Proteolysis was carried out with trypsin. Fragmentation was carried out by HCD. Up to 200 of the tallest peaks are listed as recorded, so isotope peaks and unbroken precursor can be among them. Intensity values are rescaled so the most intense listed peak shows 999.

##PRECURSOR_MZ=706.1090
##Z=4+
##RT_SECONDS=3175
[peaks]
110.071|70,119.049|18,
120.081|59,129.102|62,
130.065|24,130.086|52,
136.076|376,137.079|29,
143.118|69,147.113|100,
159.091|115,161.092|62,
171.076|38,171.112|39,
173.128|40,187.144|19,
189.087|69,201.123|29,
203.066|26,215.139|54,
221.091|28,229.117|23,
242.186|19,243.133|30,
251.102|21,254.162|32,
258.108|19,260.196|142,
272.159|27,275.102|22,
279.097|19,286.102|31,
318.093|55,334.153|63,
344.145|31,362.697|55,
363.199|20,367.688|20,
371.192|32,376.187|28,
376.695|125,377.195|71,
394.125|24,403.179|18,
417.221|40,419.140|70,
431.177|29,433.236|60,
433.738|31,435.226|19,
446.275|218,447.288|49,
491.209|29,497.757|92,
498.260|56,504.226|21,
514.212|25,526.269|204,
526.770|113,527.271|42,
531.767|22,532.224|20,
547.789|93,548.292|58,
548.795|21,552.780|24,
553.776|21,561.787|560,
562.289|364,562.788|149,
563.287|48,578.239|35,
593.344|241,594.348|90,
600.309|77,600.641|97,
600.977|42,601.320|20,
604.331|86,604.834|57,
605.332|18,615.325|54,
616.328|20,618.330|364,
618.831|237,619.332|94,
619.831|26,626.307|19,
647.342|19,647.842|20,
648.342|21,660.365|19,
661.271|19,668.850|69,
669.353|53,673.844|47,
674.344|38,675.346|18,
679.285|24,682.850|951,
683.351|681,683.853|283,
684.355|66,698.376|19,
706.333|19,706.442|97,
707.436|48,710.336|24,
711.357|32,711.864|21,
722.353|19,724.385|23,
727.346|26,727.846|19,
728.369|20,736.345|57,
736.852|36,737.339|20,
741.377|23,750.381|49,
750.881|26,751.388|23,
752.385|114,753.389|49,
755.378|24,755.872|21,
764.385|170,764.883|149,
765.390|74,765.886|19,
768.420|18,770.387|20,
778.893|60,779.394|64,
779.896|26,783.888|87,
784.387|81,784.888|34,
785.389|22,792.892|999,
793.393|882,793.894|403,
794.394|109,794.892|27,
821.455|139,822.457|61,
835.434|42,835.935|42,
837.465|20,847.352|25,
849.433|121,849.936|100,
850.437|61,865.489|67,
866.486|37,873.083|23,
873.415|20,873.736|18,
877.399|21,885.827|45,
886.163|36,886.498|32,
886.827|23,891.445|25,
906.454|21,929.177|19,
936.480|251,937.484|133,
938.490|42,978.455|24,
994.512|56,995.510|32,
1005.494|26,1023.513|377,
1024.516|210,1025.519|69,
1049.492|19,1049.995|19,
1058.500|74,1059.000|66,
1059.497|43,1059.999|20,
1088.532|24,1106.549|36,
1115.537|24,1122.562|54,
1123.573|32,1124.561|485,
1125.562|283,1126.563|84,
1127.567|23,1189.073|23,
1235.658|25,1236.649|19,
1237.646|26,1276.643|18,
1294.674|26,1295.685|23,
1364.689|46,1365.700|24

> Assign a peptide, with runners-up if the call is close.
* PRYPTHIEGALEYGITSDDIFWLK, probability 0.99

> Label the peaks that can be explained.
* 110.071 = immonium H
* 120.081 = immonium F
* 129.102 = y(1)-H2O
* 130.086 = y(1)-NH3
* 136.076 = immonium Y
* 137.079 = immonium Y M+1
* 143.118 = internal GI-CO
* 147.113 = y(1)
* 159.091 = immonium W
* 161.092 = internal TS-CO
* 171.076 = internal TS-H2O
* 171.112 = internal GI
* 187.144 = internal IT-CO
* 189.087 = internal TS
* 201.123 = internal DI-CO
* 203.066 = internal SD
* 215.139 = internal IT
* 221.091 = internal YG
* 229.117 = internal DI
* 242.186 = y(2)-H2O
* 243.133 = internal IE
* 254.162 = b(2)
* 258.108 = internal EGA
* 260.196 = y(2)
* 272.159 = internal GIT
* 318.093 = internal SDD
* 334.153 = internal FW
* 344.145 = internal DDI
* 367.688 = b(6)-H2O^2
* 371.192 = internal IEGA
* 376.187 = internal DIF
* 376.695 = b(6)^2
* 377.195 = b(6)^2 M+1
* 417.221 = b(3)
* 419.140 = internal TSDD
* 431.177 = internal SDDI
* 433.236 = b(7)^2
* 433.738 = b(7)^2 M+1
* 435.226 = internal YGIT
* 446.275 = y(3)
* 491.209 = internal DDIF
* 497.757 = b(8)^2
* 498.260 = b(8)^2 M+1
* 526.269 = b(9)^2
* 526.770 = b(9)^2 M+1
* 527.271 = b(9)^2 M+2
* 552.780 = b(10)-H2O^2
* 553.776 = y(9)-H2O^2
* 561.787 = b(10)^2
* 562.289 = b(10)^2 M+1
* 562.788 = b(10)^2 M+2
* 563.287 = b(10)^2 M+3
* 593.344 = y(4)
* 594.348 = y(4) M+1
* 600.309 = b(16)^3
* 600.641 = b(16)^3 M+1
* 600.977 = b(16)^3 M+2
* 615.325 = b(5)
* 616.328 = b(5) M+1
* 618.330 = b(11)^2
* 618.831 = b(11)^2 M+1
* 619.332 = b(11)^2 M+2
* 619.831 = b(11)^2 M+3
* 647.842 = y(11)^2
* 648.342 = y(11)^2 M+1
* 673.844 = b(12)-H2O^2
* 674.344 = b(12)-H2O^2 M+1
* 682.850 = b(12)^2
* 683.351 = b(12)^2 M+1
* 683.853 = b(12)^2 M+2
* 684.355 = b(12)^2 M+3
* 724.385 = a(6)
* 752.385 = b(6)
* 753.389 = b(6) M+1
* 755.378 = b(13)-H2O^2
* 764.385 = b(13)^2
* 764.883 = b(13)^2 M+1
* 765.390 = b(13)^2 M+2
* 765.886 = b(13)^2 M+3
* 783.888 = b(14)-H2O^2
* 784.387 = b(14)-H2O^2 M+1
* 784.888 = b(14)-H2O^2 M+2
* 785.389 = b(14)-H2O^2 M+3
* 792.892 = b(14)^2
* 793.393 = b(14)^2 M+1
* 793.894 = b(14)^2 M+2
* 794.394 = b(14)^2 M+3
* 821.455 = y(6)
* 822.457 = y(6) M+1
* 849.433 = b(15)^2
* 849.936 = b(15)^2 M+1
* 850.437 = b(15)^2 M+2
* 891.445 = b(16)-NH3^2
* 936.480 = y(7)
* 937.484 = y(7) M+1
* 938.490 = y(7) M+2
* 994.512 = b(8)
* 995.510 = b(8) M+1
* 1005.494 = y(8)-H2O
* 1023.513 = y(8)
* 1024.516 = y(8) M+1
* 1025.519 = y(8) M+2
* 1049.492 = b(19)-H2O^2
* 1049.995 = b(19)-H2O^2 M+1
* 1058.500 = b(19)^2
* 1059.000 = b(19)^2 M+1
* 1059.497 = b(19)^2 M+2
* 1059.999 = b(19)^2 M+3
* 1106.549 = y(9)-H2O
* 1122.562 = b(10)
* 1123.573 = b(10) M+1
* 1124.561 = y(9)
* 1125.562 = y(9) M+1
* 1126.563 = y(9) M+2
* 1127.567 = y(9) M+3
* 1235.658 = b(11)
* 1237.646 = y(10)
* 1294.674 = y(11)
* 1295.685 = y(11) M+1
* 1364.689 = b(12)
* 1365.700 = b(12) M+1